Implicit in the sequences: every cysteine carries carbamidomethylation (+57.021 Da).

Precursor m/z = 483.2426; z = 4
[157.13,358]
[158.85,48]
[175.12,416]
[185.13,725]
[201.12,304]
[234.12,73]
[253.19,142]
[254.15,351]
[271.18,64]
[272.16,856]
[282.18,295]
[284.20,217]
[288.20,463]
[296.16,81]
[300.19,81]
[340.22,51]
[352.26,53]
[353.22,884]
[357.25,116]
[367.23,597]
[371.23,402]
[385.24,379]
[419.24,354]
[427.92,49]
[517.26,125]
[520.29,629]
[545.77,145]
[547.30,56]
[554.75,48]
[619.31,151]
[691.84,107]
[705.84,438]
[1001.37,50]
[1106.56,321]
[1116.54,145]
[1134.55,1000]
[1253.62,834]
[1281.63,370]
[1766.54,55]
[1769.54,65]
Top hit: ALRDYERETFETMIR
Est. probability: 0.99
Modified residues: none
Calculated mass: 1928.9414 Da
Precursor error: -0.1 ppm
Matched intensity: 54%
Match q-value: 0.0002
From protein: T-complex protein 1 subunit epsilon (cct-5, P47209)
Protein positions: 275-289
Peaks accounted for:
- 175.12: y1
- 288.20: y2
- 419.24: y3
- 520.29: y4
- 185.13: b2
- 619.31: b5
- 517.26: b8²⁺
- 1134.55: b9
- 1281.63: b10
- 705.84: b11²⁺
- 271.18: y2-NH3
- 1116.54: b9-H2O
- 157.13: a2
- 1106.56: a9
- 1253.62: a10

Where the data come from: Sample organism: Caenorhabditis elegans. Sample details: material: whole worm lysate, RNA bait pulldown; time: gravid adult; medium: NGM plates with E. coli HB101. Digestion of the proteins employed trypsin. These spectra were measured on Q Exactive. Fragments with a clear isotope pattern were recalculated as singly charged ions.